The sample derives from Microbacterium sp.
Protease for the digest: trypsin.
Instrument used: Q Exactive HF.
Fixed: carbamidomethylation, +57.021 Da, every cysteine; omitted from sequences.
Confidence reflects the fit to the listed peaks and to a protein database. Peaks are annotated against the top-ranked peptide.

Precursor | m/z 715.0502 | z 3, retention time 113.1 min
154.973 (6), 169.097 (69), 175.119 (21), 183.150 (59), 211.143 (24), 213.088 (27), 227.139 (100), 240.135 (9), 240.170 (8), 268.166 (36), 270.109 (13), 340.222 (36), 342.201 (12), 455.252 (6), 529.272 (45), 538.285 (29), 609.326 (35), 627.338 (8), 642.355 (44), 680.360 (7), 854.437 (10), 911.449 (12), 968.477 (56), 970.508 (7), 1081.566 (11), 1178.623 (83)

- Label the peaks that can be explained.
  175.119 y1 +R | 529.272 y4 +PQE | 642.355 y5 +L | 854.437 y7 +PD | 911.449 y8 +G | 968.477 y9 +G | 1081.566 y10 +L | 1178.623 y11 +P | 227.139 b2 +[Acetyl]-AL | 340.222 b3 +L | 455.252 b4 +D | 627.338 b6 +TA | 538.285 b5-H2O | 609.326 b6-H2O | 680.360 b7-H2O | 169.097 int. AP | 183.150 int. PL-CO | 211.143 int. PL | 213.088 int. PD | 240.135 int. AAP | 268.166 int. PAV | 270.109 int. GPD | 342.201 int. LLD

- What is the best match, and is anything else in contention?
  [Acetyl]-ALLDTAAPAVPLGGPDLPQER (99%)

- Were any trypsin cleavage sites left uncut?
  Missed sites: 0.